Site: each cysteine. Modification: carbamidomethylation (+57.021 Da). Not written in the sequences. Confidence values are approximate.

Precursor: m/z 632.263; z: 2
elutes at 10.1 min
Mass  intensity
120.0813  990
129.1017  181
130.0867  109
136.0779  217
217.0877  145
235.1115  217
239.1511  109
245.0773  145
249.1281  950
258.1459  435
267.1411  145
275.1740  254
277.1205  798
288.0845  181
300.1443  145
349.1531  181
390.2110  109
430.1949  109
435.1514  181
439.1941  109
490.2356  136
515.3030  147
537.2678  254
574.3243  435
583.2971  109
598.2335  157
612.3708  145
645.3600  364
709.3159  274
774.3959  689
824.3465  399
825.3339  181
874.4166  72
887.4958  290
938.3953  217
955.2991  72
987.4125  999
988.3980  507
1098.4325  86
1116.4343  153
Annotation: 120.0813 is immonium F, 129.1017 is y1-H2O, 130.0867 is y1-NH3, 136.0779 is immonium Y, 249.1281 is a2, 258.1459 is y2-NH3, 275.1740 is y2, 277.1205 is b2, 288.0845 is internal DGD, 435.1514 is internal DGDF, 537.2678 is y4, 709.3159 is y6, 824.3465 is y7, 987.4125 is y8, 1098.4325 is y9-H2O, 1116.4343 is y9
Interpretation: FEYDGDFDQK
Assignment confidence: confident, 99%
Close rivals: none found
Molecular formula: C57H74N12O21 | Share of listed intensity explained: 57% | Bond coverage: 6 of 9 | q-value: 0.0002 | Residues whose order the peaks leave open: G5-D6, F7-D8, Q9-K10

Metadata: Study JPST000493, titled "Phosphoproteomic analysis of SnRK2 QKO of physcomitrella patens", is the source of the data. The sample: organism: Physcomitrella patens. Cleaved with trypsin. The instrument used was TripleTOF 5600.